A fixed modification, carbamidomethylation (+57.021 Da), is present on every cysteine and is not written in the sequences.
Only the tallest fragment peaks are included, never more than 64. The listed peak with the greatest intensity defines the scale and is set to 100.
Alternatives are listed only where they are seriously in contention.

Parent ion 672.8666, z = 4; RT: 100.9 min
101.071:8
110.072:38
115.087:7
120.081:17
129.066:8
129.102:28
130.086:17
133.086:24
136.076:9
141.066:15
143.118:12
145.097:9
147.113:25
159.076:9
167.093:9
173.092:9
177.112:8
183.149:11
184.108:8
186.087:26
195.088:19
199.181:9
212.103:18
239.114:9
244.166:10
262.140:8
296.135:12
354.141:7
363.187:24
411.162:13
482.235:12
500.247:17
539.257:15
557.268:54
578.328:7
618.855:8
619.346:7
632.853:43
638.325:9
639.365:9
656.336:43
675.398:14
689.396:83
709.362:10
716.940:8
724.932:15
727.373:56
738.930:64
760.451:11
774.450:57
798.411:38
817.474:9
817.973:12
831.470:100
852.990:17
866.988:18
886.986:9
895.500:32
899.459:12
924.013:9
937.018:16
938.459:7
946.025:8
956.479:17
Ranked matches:
* DDVERGRLPLLLVANAGTAAVGHTDK (very strong)
Modified residues: none
Molecular formula: C115H194N36O38
Theoretical neutral mass: 2687.4355 Da
Matched intensity: 79%
Bond coverage: 15 of 25
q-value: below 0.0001
Source protein: Pyridoxal-dependent decarboxylase domain-containing protein 1 (Pdxdc1, Q99K01)
Species: Mus musculus
Order not fixed by the main ion series: D1-L11
Fragment assignments: 831.470 b15^2+ | 689.396 b12^2+ | 738.930 b13^2+ | 774.450 b14^2+ | 727.373 y7 | 557.268 y5 | 632.853 b11^2+ | 656.336 y6 | 110.072 imm H | 798.411 y8 | 895.500 b17^2+ | 129.102 y1-H2O | 186.087 AN internal | 147.113 y1 | 363.187 y3 | 195.088 GH internal | 866.988 b16^2+ | 130.086 y1-NH3 | 956.479 y10 | 500.247 y4 | 937.018 b18-H2O^2+ | 539.257 y5-H2O | 141.066 GT-H2O internal | 411.162 GHTD internal | 899.459 y9 | 296.135 GHT internal | 482.235 y4-H2O | 709.362 y7-H2O | 173.092 y3-H2O^2+ | 638.325 y6-H2O | 886.986 b17-NH3^2+ | 167.093 GH-CO internal | 239.114 HT internal | 159.076 GT internal | 262.140 y2 | 129.066 AG internal | 946.025 b18^2+ | 101.071 AG-CO internal | 354.141 HTD internal | 578.328 b16^3+

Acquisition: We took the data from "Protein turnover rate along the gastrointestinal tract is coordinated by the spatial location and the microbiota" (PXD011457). The biological material was derived from Mus musculus. The sample: fraction: SAX fraction pH 11. For digestion, trypsin was used. Fragmentation was done with HCD.